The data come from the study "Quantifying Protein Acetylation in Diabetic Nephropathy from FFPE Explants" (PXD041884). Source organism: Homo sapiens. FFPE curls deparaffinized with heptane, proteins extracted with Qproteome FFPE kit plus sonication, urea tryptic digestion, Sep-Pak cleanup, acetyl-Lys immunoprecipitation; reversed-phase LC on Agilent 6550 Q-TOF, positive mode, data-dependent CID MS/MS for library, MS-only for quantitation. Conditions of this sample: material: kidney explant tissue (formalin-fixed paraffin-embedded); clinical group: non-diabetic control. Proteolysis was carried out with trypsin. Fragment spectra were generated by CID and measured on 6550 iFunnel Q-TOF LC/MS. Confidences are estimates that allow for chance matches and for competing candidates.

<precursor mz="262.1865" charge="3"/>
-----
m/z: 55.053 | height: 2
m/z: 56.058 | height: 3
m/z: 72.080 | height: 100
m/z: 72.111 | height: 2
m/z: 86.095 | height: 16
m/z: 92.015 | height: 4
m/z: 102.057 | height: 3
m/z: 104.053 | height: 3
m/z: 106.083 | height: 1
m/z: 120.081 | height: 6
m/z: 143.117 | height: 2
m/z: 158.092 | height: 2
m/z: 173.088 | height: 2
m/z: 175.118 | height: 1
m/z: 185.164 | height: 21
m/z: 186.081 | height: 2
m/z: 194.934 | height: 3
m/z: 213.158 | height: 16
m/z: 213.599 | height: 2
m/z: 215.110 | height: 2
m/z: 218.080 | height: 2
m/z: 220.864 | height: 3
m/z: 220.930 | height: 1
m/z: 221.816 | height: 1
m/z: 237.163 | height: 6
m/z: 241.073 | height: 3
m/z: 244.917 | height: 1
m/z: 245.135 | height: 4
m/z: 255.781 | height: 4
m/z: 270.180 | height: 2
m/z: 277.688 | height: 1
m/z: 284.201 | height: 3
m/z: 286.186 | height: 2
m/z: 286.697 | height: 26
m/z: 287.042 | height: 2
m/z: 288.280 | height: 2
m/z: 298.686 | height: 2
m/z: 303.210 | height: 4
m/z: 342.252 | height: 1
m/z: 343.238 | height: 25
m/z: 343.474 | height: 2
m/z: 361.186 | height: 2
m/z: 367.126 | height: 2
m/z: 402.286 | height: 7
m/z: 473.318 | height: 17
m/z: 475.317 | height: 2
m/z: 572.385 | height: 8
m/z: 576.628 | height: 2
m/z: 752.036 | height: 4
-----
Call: VLVAVKR (confidence 99%)
Chemical formula: C36H69N11O8
Precursor mass error: +5.9 ppm
Protein match: Electron transfer flavoprotein subunit beta (ETFB, P38117)
Observed mass: 783.538 Da
Peak labels: 175.12 [y1], 303.21 [y2], 473.32 [y4], 237.16 [y4^2], 572.39 [y5], 286.70 [y5^2], 343.24 [y6^2], 213.16 [b2], 158.09 [y1-NH3], 286.19 [y2-NH3], 185.16 [a2], 270.18 [int(VAV)], 72.08 [imm(V)], 86.10 [imm(L/I)]